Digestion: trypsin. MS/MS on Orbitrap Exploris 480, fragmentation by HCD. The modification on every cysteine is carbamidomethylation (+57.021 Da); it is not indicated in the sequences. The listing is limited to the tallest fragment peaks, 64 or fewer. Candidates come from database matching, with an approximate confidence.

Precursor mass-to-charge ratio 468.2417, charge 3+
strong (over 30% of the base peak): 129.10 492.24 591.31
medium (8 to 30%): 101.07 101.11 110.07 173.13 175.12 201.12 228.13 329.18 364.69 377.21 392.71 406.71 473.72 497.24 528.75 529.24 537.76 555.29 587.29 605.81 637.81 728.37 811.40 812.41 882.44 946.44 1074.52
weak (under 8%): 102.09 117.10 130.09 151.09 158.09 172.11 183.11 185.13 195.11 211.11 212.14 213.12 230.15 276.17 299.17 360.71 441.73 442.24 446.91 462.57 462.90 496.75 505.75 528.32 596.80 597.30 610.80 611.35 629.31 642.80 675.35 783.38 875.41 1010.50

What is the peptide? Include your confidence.
KTVQAM[Oxidation]HVDTTR
Match confidence: 99%
Other possibilities: n/a

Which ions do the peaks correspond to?
imm. Q (101.07); a1 (101.11); imm. H (110.07); y1-NH3 (158.09); int(TV-CO) (173.13); y1 (175.12); int(TV-H2O) (183.11); int(TV) (201.12); b2-H2O (212.14); b2-NH3 (213.12); int(VQ) (228.13); b2 (230.15); y2 (276.17); int(VQA) (299.17); int(TVQ) (329.18); y6++ (364.69); y3 (377.21); b7++ (406.71); y8-CH4SO++ (441.73); parent-CH4SO+++ (446.91); parent-NH3+++ (462.57); parent-NH3+++ isotope (462.90); y8++ (473.72); y4 (492.24); y9-CH4SO++ (505.75); b5 (528.32); y9-H2O++ (528.75); y9-NH3++ (529.24); y9++ (537.76); y10-CH4SO++ (555.29); y10++ (587.29); y5 (591.31); y11-CH4SO++ (605.81); y11++ (637.81); b6 (675.35); y6 (728.37); y7-CH4SO (811.40); b7 (812.41); y7 (875.41); y8-CH4SO (882.44); y8 (946.44); y9-CH4SO (1010.50)

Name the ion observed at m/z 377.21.
At m/z 377.21: y3, corresponding to the last 3 residues (TTR), charge 1+.

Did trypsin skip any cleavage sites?
Missed cleavages: 1; C-terminal to K1.

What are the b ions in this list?
b2, b5, b6 and b7.